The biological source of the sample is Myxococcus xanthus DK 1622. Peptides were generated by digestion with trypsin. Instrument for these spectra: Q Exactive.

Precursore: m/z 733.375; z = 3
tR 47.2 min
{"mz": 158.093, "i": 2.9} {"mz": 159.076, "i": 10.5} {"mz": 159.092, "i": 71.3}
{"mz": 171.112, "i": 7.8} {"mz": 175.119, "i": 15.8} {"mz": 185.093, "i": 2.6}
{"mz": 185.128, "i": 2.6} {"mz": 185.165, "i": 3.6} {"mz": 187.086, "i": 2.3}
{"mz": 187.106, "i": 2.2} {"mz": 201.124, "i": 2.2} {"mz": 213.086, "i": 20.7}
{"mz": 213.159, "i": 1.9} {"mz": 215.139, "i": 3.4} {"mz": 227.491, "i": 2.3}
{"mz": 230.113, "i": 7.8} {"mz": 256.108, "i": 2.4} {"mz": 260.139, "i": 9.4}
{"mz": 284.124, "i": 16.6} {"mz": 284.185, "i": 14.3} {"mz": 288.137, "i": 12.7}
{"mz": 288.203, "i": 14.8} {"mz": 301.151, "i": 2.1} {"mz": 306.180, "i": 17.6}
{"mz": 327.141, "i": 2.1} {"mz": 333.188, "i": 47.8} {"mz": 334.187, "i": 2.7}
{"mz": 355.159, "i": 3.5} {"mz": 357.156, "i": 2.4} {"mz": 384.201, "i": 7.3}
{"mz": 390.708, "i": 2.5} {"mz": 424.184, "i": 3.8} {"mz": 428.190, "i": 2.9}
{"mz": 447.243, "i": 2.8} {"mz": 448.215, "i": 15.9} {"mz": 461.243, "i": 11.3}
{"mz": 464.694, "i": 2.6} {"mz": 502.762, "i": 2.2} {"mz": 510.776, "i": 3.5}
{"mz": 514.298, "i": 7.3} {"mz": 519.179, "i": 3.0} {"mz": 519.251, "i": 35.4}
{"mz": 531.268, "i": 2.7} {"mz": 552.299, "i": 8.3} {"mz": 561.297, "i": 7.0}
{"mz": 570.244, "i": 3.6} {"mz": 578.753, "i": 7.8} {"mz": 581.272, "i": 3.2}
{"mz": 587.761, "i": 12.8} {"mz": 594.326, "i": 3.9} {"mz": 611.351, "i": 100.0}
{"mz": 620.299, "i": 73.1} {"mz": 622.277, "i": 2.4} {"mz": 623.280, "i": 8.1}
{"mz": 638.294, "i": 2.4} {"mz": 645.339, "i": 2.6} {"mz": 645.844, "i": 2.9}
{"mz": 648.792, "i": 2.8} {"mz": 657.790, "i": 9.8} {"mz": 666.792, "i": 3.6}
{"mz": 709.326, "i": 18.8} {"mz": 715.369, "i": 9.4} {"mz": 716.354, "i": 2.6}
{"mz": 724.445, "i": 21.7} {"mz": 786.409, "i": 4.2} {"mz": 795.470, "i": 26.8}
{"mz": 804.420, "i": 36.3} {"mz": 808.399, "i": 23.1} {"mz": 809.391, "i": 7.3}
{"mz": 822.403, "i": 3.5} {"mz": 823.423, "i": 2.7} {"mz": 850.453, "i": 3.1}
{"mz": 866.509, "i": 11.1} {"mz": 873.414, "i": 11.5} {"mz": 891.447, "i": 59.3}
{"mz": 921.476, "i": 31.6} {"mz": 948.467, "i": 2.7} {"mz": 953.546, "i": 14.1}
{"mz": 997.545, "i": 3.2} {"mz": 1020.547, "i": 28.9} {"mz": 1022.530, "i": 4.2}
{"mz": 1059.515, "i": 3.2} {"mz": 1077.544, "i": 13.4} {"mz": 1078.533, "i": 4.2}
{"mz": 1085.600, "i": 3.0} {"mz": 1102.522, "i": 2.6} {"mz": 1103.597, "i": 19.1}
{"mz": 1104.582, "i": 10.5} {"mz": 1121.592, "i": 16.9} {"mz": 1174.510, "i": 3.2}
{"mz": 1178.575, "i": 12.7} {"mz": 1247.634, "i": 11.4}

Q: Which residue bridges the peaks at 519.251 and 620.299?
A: Gap 101.048: threonine (T), residue mass 101.048.

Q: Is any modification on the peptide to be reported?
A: No.

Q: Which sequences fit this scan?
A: VASEGHQVLVTWSALTADTGR
Probability: 99%

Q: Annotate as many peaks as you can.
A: 175.119 -> y1 | 333.188 -> y3 | 448.215 -> y4 | 519.251 -> y5 | 620.299 -> y6 | 804.420 -> y8 | 891.447 -> y9 | 1178.575 -> y11 | 171.112 -> b2 | 581.272 -> b6 | 709.326 -> b7 | 808.399 -> b8 | 921.476 -> b9 | 461.243 -> b9^2+ | 1020.547 -> b10 | 510.776 -> b10^2+ | 1121.592 -> b11 | 561.297 -> b11^2+ | 158.093 -> y1-NH3 | 715.369 -> y7-H2O | 716.354 -> y7-NH3 | 786.409 -> y8-H2O | 1059.515 -> y10-H2O | 552.299 -> b11-H2O^2+ | 645.339 -> b12-H2O^2+ | 159.076 -> AS internal | 185.128 -> AL internal | 185.165 -> VL-CO internal | 201.124 -> VT internal | 213.159 -> VL internal | 215.139 -> LT internal | 260.139 -> TW-CO internal | 288.137 -> TW internal | 159.092 -> imm W | 645.844 -> b12-H2O^2+ iso1
Likely also present: FVHFDSSAPDAASAALPPELR, 3+, precursor 733.37. Ions: 288.203 -> y2 | 384.201 -> b3 | 514.298 -> y4 | 531.268 -> b4 | 611.351 -> y5 | 795.470 -> y7 | 866.509 -> y8 | 953.546 -> y9 | 1174.510 -> b11